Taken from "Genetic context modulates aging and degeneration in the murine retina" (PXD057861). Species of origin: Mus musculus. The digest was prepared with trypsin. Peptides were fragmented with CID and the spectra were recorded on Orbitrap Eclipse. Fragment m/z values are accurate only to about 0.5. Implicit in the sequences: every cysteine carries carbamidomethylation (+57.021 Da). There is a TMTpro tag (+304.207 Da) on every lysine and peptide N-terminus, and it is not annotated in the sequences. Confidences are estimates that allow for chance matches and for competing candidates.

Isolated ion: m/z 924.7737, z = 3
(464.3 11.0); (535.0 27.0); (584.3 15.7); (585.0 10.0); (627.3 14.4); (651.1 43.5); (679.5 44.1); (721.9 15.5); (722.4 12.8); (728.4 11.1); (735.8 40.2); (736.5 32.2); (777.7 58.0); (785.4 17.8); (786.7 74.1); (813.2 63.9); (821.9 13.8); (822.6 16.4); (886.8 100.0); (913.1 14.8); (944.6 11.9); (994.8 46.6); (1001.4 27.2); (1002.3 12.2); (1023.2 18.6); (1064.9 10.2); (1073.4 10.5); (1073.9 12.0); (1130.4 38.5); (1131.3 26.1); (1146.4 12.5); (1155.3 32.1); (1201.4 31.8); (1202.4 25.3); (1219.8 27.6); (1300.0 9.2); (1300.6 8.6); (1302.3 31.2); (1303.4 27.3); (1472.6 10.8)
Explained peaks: y3 +ECR 464.3, y4 +Y 627.3, y5 +T 728.4, y6 +G 785.4, y8 +DT 1001.4, y9 +E 1130.4, y10 +A 1201.4, y11 +T 1302.3, y13 +GL 1472.6, b10 1300.6, b10++ 651.1, b11++ +G 679.5, b12++ +L 735.8, b13++ +T 786.7, b14++ +A 821.9, b15++ +E 886.8, b17++ +DT 994.8, b18++ +G 1023.2, b19++ +T 1073.9, b20++ +Y 1155.3, b21++ +E 1219.8, b22++ +C 1300.0, b13-H2O++ 777.7, b14-H2O++ 813.2, b20-H2O++ 1146.4, y8 13C 1002.3, y9 13C 1131.3, y10 13C 1202.4, y11 13C 1303.4
Proposed sequence: QHAASSLSVDGLTAEDTGTYECR - 0.98
From protein: Basigin (Bsg, P18572) | Residues: 87-109 | Protein's organism: Mus musculus | Residues the ladder does not order: Q1-D10, D16-T17